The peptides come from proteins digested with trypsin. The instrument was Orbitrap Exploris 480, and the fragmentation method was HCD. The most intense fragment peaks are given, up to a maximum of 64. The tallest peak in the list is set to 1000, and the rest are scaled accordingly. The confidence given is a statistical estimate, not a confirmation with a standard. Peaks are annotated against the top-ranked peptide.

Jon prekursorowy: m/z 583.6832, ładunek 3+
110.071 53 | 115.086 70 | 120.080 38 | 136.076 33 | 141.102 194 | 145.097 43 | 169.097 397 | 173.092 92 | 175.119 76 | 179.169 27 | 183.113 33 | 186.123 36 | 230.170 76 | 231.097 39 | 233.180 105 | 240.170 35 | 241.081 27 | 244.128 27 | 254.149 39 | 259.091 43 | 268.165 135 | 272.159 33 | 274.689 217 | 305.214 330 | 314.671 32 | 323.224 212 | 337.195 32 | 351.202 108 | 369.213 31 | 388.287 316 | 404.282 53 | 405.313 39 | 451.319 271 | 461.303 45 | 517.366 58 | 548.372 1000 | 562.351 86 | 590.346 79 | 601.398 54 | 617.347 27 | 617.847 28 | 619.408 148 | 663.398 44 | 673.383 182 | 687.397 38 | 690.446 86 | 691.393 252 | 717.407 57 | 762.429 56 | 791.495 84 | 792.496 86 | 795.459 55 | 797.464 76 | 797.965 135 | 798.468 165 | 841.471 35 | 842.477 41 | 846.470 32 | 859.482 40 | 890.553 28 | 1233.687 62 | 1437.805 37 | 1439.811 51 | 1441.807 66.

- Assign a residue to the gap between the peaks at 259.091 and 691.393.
  A residue mass of 432.302, that of lysine (K) with a TMTpro tag, matches the observed gap of 432.302.

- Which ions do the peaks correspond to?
  451.319 -> y1 +K(tmtpro), 548.372 -> y2 +P, 274.689 -> y2^2, 619.408 -> y3 +A, 690.446 -> y4 +A, 791.495 -> y5 +T, 890.553 -> y6 +V, 259.091 -> b2 +EE, 691.393 -> b3 +K(tmtpro), 859.482 -> b5 +PA, 601.398 -> y3-H2O, 241.081 -> b2-H2O, 673.383 -> b3-H2O, 337.195 -> b3-H2O^2, 841.471 -> b5-H2O, 231.097 -> a2, 663.398 -> a3, 244.128 -> int(TAA), 254.149 -> int(AVT-H2O), 268.165 -> int(PAV), 272.159 -> int(AVT), 369.213 -> int(PAVT), 305.214 -> intact tag, 792.496 -> y5+i

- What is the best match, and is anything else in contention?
  EEK(tmtpro)PAVTAAPK(tmtpro)
Match confidence: 0.99
Lower-ranked matches: n/a

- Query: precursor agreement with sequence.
  The calculated value is m/z 583.6849, and the resulting error is -2.9 ppm.

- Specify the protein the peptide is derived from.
  Alpha-crystallin B chain (CRYAB, P02511), residues 164 to 174.

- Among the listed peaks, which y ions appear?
  y1, y2, y3, y4, y5 and y6.

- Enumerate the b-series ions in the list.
  b2, b3 and b5.